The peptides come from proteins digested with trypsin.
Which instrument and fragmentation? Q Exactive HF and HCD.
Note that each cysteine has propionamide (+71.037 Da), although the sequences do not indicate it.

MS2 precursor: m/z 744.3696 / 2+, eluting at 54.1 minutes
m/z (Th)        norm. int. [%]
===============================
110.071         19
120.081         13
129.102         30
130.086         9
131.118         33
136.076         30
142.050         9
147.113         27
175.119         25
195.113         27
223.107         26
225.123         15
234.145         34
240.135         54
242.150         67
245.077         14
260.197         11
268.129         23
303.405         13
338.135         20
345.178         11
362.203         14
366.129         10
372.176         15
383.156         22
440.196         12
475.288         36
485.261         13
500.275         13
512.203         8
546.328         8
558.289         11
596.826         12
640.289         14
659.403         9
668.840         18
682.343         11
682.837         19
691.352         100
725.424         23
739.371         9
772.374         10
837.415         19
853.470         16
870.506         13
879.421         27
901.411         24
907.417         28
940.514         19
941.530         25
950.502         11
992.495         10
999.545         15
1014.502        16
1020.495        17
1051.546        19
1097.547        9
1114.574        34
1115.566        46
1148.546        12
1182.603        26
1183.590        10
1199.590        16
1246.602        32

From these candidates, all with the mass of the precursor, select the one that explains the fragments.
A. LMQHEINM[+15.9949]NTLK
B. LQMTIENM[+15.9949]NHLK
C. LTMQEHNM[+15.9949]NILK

B. Matched b and y ions per candidate: 5 for A, 9 for B and 3 for C.

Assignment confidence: near certain
Labelled peaks:
y1 +K 147.113
y2 +L 260.197
y6 772.374
y7 +E 901.411
y8 +I 1014.502
y9 +T 1115.566
y9++ 558.289
y10 +M 1246.602
b2 +LQ 242.150
y1-H2O 129.102
y1-NH3 130.086
y8-CH4SO 950.502
y9-H2O 1097.547
y10-CH4SO 1182.603
b2-NH3 225.123
immonium H 110.071